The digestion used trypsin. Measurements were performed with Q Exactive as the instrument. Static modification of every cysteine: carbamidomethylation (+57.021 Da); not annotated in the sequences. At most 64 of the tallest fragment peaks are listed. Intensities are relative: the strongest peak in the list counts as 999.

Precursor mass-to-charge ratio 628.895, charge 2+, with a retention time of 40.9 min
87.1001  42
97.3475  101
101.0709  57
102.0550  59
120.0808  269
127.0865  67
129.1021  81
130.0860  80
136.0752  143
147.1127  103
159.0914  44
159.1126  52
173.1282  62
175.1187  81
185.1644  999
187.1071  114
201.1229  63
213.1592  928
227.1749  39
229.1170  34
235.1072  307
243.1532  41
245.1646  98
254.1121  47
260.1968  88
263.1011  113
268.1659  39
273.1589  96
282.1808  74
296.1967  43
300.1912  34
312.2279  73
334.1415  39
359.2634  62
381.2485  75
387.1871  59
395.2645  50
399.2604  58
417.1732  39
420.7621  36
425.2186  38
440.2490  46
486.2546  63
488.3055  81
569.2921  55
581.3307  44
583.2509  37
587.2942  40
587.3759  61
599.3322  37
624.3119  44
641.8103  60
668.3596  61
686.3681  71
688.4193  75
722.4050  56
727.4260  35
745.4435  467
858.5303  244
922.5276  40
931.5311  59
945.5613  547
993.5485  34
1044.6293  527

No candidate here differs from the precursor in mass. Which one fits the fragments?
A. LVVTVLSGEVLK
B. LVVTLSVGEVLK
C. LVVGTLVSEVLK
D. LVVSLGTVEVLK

D fits best. b and y ions with a match: 9 for A, 8 for B, 8 for C and 13 for D.

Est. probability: 99%
Interpreted peaks:
| m/z | ion |
|---|---|
| 147.1127 | y1 |
| 260.1968 | y2 |
| 359.2634 | y3 |
| 488.3055 | y4 |
| 587.3759 | y5 |
| 688.4193 | y6 |
| 745.4435 | y7 |
| 858.5303 | y8 |
| 945.5613 | y9 |
| 1044.6293 | y10 |
| 213.1592 | b2 |
| 312.2279 | b3 |
| 399.2604 | b4 |
| 129.1021 | y1-18 |
| 130.0860 | y1-17 |
| 420.7621 | y8-18^2 |
| 381.2485 | b4-18 |
| 185.1644 | a2 |
| 159.1126 | int VS-28 |
| 173.1282 | int SL-28 |
| 187.1071 | int VS |
| 201.1229 | int SL |
| 229.1170 | int VE |
| 282.1808 | int VSL-18 |
| 300.1912 | int VSL |
| 387.1871 | int GTVE |
| 102.0550 | imm. E |